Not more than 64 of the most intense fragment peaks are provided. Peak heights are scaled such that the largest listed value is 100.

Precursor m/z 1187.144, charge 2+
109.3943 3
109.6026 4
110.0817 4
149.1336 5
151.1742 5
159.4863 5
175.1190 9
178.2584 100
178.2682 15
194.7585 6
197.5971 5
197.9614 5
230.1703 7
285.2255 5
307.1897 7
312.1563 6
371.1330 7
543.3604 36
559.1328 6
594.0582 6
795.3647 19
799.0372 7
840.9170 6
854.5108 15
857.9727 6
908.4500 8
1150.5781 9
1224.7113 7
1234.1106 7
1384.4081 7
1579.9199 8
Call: [TMTpro]-GC[Carbamidomethyl]TGDLLEIQQPVDLAALR
Confidence: 90%
Modifications: a TMTpro tag on the N-terminus and carbamidomethylation on C2 | Formula: C96[13C]7H174N26[15N]2O33S | Theoretical neutral mass: 2372.2694 Da | Intensity explained: 30% | Backbone bonds with an ion: 6 of 18 | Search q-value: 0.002 | From protein: 5-oxoprolinase (Oplah, Q8K010) | Protein's organism: Mus musculus | Measured neutral mass: 2372.273 Da
Peak labels:
109.3943 3 unknown
109.6026 4 unknown
110.0817 4 unknown
149.1336 5 unknown
151.1742 5 unknown
159.4863 5 unknown
175.1190 9 y1
178.2584 100 unknown
178.2682 15 unknown
194.7585 6 unknown
197.5971 5 unknown
197.9614 5 unknown
230.1703 7 unknown
285.2255 5 unknown
307.1897 7 unknown
312.1563 6 internal PVD
371.1330 7 unknown
543.3604 36 y5
559.1328 6 unknown
594.0582 6 unknown
795.3647 19 b5
799.0372 7 unknown
840.9170 6 unknown
854.5108 15 y8
857.9727 6 unknown
908.4500 8 b6
1150.5781 9 b8
1224.7113 7 unknown
1234.1106 7 unknown
1384.4081 7 unknown
1579.9199 8 unknown

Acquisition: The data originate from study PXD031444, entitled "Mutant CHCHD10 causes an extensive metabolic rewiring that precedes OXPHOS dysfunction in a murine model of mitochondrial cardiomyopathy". The sample was sourced from Mus musculus. The sample was digested using trypsin. The instrument was Orbitrap Fusion Lumos, and the fragmentation method was HCD.